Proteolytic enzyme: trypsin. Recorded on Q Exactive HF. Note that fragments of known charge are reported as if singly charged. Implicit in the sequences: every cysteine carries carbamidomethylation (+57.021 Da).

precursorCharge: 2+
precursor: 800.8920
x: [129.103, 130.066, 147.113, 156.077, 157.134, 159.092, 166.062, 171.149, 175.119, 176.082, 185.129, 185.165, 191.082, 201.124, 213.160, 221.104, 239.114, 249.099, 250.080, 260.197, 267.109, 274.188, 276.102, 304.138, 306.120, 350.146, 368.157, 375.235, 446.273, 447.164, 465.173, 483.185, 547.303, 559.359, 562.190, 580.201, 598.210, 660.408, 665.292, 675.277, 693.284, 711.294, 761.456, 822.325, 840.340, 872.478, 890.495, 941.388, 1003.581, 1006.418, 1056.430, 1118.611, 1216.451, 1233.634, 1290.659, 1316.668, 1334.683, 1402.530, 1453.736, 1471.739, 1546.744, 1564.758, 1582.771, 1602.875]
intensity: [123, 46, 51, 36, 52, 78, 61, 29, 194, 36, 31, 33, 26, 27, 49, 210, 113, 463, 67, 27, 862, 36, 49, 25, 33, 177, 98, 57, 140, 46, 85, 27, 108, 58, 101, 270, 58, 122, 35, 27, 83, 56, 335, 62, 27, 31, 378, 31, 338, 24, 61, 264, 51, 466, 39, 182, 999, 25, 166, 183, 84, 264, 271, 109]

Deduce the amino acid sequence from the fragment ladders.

Taking the precursor at m/z 800.8920 with its charge of 2+, we get a neutral mass of 1599.769 Da.

y ions: C-terminus first, starting mass water plus a proton (19.018):
y1 175.119: +156.101 = R
y2 274.188: +99.069 = V
y3 375.235: +101.047 = T
y4 446.273: +71.038 = A
y5 559.359: +113.086 = L/I
y6 660.408: +101.049 = T
y7 761.456: +101.048 = T
y8 890.495: +129.039 = E
y9 1003.581: +113.086 = L/I
y10 1118.611: +115.030 = D
y11 1233.634: +115.023 = D
y12 1334.683: +101.049 = T
y13 1471.739: +137.056 = H
MH+ - last y ion: 129.04 = E

Start at 1.007 (a proton) and follow the b series from the N-terminus:
b2 267.109: +266.102 = a gap consistent with E + H
b3 368.157: +101.048 = T
b4 483.185: +115.028 = D
b5 598.210: +115.025 = D
b6 711.294: +113.084 = L/I
b7 840.340: +129.046 = E
b8 941.388: +101.048 = T

The peptide assignment is EHTDDLETTIATVR, for which the calculated mass is 1599.774 Da. The masses do not tell L from I, so that choice is not read from the ladders.

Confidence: 99%
Fragment matches: 157.134 [internal IA-CO], 175.119 [y1], 185.129 [internal IA], 201.124 [internal TV], 239.114 [a2], 249.099 [b2-H2O], 267.109 [b2], 274.188 [y2], 350.146 [b3-H2O], 368.157 [b3], 375.235 [y3], 446.273 [y4], 465.173 [b4-H2O], 483.185 [b4], 559.359 [y5], 580.201 [b5-H2O], 598.210 [b5], 660.408 [y6], 693.284 [b6-H2O], 711.294 [b6], 761.456 [y7], 822.325 [b7-H2O], 840.340 [b7], 872.478 [y8-H2O], 890.495 [y8], 941.388 [b8], 1003.581 [y9], 1118.611 [y10], 1233.634 [y11], 1316.668 [y12-H2O], 1334.683 [y12], 1453.736 [y13-H2O], 1471.739 [y13]